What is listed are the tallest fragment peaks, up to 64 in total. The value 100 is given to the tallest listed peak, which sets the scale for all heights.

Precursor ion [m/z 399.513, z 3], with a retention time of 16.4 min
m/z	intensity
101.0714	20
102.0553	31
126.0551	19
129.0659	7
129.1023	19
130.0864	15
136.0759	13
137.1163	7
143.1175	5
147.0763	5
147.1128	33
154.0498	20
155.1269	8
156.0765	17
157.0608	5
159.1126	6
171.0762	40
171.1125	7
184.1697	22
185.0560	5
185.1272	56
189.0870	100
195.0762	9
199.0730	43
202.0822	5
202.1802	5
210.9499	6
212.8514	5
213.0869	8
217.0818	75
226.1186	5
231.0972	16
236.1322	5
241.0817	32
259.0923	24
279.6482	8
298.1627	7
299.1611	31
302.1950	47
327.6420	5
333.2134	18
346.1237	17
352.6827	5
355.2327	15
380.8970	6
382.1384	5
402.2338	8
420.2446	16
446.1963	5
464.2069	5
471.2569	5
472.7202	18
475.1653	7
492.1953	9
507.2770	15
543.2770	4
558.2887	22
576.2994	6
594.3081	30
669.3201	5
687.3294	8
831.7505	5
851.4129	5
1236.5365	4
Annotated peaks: 101.0714 is imm. Q, 102.0553 is imm. E, 129.1023 is y1-H2O, 130.0864 is y1-NH3, 147.1128 is y1, 189.0870 is a2, 199.0730 is b2-H2O, 217.0818 is b2, 333.2134 is y3, 346.1237 is b3, 352.6827 is y7-H2O²⁺, 402.2338 is y4-H2O, 420.2446 is y4, 475.1653 is b4, 507.2770 is y5, 576.2994 is y6-H2O, 594.3081 is y6, 851.4129 is y8
Sequence: SEEEQSSSSVK
ID confidence: 99%
Elemental formula: C46H77N13O24; Monoisotopic mass: 1195.5204 Da; Matched intensity: 45%; Backbone bonds with an ion: 8 of 10; Source protein: Heterogeneous nuclear ribonucleoproteins C1/C2 (HNRNPC, P07910); Organism: Homo sapiens; Neutral mass: 1195.517 Da

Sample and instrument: Sample source (organism): Homo sapiens. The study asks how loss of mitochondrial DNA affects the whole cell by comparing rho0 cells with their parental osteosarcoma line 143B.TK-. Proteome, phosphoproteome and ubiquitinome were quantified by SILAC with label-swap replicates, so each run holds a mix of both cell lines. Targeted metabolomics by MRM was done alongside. The sample: material: cells; strain: 143B.TK- and its rho0 derivative (mixed); method: SILAC labelling, Q Exactive; silac mix: rho0 cells versus parental 143B.TK- cells. The enzyme used for digestion was trypsin. The peptide ions were fragmented by HCD.